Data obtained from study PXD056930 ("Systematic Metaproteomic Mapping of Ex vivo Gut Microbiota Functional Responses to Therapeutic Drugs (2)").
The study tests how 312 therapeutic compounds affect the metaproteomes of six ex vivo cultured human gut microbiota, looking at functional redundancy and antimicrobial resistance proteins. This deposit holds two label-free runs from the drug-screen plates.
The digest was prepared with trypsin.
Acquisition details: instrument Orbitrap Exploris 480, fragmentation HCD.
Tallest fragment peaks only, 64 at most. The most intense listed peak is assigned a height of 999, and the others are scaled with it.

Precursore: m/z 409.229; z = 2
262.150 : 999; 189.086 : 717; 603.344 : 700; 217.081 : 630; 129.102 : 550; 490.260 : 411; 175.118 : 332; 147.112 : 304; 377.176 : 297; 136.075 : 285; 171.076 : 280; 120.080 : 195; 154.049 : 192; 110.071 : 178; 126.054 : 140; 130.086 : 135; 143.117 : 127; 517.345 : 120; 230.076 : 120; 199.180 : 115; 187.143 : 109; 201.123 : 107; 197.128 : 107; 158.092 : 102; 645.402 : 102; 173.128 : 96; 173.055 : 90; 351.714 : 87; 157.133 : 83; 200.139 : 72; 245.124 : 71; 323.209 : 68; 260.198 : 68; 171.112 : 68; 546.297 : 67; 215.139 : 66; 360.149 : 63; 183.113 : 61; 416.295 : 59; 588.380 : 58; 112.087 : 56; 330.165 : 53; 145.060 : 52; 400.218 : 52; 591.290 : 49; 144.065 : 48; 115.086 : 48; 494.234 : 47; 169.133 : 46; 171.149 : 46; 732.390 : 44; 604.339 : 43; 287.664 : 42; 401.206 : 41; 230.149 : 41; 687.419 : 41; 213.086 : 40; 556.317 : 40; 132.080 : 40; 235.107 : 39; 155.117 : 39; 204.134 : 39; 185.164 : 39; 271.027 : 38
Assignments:
112.087 immonium R-NH3
145.060 a2+
158.092 y1-NH3+
173.055 b2+
175.118 y1+
230.076 b3+
323.209 y6++
351.714 y7++
416.295 y3+
517.345 y4+
588.380 y5+
645.402 y6+
Peptide call: DGGATLKR, probability 85%; else DGQTLRK, probability 5%
Another sequence also explains some of the peaks.
Mods: none
Elemental formula: C33H60N12O12
Share of listed intensity explained: 13%
Bonds covered: 6 of 7
Termini: one end was not made by the enzyme
Stretches of unproven order: L6-K7